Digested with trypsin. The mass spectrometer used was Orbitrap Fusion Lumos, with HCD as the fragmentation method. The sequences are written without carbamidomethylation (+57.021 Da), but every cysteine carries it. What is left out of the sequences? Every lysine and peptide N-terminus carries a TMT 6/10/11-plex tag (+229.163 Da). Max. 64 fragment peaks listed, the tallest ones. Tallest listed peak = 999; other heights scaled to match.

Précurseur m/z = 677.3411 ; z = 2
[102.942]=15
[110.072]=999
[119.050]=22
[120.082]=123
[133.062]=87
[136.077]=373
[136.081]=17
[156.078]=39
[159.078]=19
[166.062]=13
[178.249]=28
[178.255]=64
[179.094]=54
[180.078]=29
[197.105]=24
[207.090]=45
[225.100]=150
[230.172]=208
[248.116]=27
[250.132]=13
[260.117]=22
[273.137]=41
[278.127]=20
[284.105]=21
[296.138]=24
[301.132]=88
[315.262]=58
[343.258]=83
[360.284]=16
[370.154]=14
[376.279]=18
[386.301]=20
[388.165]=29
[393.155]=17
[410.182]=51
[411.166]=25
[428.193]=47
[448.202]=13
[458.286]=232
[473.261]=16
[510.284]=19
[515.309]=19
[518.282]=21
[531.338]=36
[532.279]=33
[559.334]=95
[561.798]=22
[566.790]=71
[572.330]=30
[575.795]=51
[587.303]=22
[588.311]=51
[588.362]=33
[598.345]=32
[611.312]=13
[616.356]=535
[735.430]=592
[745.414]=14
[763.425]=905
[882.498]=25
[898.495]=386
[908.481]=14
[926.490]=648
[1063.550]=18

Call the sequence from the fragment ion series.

The precursor's neutral mass is 1352.668 Da, given m/z 677.3411 and charge 2+.

For the b series, read from the N-terminus and start from a proton (1.007):
b1 343.258: +342.251 = L/I with the terminal +229.16
b2 458.286: +115.028 = D
b3 559.334: +101.048 = T
b4 616.356: +57.022 = G
b5 763.425: +147.069 = F
b6 926.490: +163.065 = Y
b7 1063.550: +137.060 = H
From: last b ion; to: whole peptide (MH+ - H2O); difference: 272.11 = a gap of unknown composition

Result: LDTGFYH<272.11>, incomplete where a mass is shown. I and L are not distinguished.

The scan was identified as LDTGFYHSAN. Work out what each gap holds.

The gap of 272.11 is SAN, calculated 272.112.
Whole peptide: calculated 1352.656 Da, measured 1352.668.

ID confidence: 0.99
Marked peaks:
imm(H): 110.072
imm(F): 120.082
y1: 133.062
imm(Y): 136.077
TG internal: 159.078
HS-CO internal: 197.105
HS-H2O internal: 207.090
HS internal: 225.100
intact tag: 230.172
YH-CO internal: 273.137
HSA-H2O internal: 278.127
HSA internal: 296.138
YH internal: 301.132
a1: 315.262
b1: 343.258
YHS-H2O internal: 370.154
YHS internal: 388.165
y4-H2O: 410.182
y4-NH3: 411.166
y4: 428.193
FYH internal: 448.202
b2: 458.286
a3: 531.338
b7 2+: 532.279
b3: 559.334
b8-H2O 2+: 566.790
b8 2+: 575.795
a4: 588.362
b4-H2O: 598.345
b9 2+: 611.312
b4: 616.356
a5: 735.430
b5-H2O: 745.414
b5: 763.425
a6: 898.495
b6-H2O: 908.481
b6: 926.490
b7: 1063.550